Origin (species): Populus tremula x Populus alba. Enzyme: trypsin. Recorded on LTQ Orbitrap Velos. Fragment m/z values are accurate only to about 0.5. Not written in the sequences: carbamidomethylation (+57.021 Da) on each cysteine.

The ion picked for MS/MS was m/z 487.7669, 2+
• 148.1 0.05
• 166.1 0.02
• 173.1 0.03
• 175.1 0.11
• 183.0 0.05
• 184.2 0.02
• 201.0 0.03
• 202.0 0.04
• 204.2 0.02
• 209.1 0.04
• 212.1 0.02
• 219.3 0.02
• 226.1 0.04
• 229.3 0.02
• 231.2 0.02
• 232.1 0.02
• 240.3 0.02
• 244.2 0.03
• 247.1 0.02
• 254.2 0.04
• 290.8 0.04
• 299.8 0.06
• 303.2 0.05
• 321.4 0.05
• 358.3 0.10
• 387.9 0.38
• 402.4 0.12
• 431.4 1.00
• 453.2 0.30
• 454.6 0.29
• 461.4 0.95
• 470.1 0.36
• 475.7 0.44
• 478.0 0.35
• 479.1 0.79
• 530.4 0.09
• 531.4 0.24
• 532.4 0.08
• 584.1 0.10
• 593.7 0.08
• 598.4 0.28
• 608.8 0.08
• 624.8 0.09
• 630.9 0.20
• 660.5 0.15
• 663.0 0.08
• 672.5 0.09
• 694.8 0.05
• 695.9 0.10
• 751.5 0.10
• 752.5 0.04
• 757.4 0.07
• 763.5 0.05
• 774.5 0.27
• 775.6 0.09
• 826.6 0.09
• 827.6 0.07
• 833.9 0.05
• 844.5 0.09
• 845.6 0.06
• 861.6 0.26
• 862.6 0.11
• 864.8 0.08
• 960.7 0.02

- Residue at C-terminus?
  Arginine, R.

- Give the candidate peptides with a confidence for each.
  ISNEEVKR (0.99)

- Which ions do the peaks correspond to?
    173.1 a2
  175.1 y1
  201.0 b2
  303.2 y2
  387.9 y6 2+
  402.4 y3
  431.4 y7 2+
  479.1 prec-H2O 2+
  531.4 y4
  532.4 y4 M+1
  660.5 y5
  672.5 b6
  757.4 y6-NH3
  774.5 y6
  775.6 y6 M+1
  844.5 y7-NH3
  845.6 y7-NH3 M+1
  861.6 y7
  862.6 y7 M+1

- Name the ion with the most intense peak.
  Peak at m/z 431.4, assigned y7 2+: the last 7 residues (SNEEVKR), charge 2+.

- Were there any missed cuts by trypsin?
  The missed-cleavage count is 1, with no cut after K7.

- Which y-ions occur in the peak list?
  y1, y2, y3, y4, y5, y6 and y7.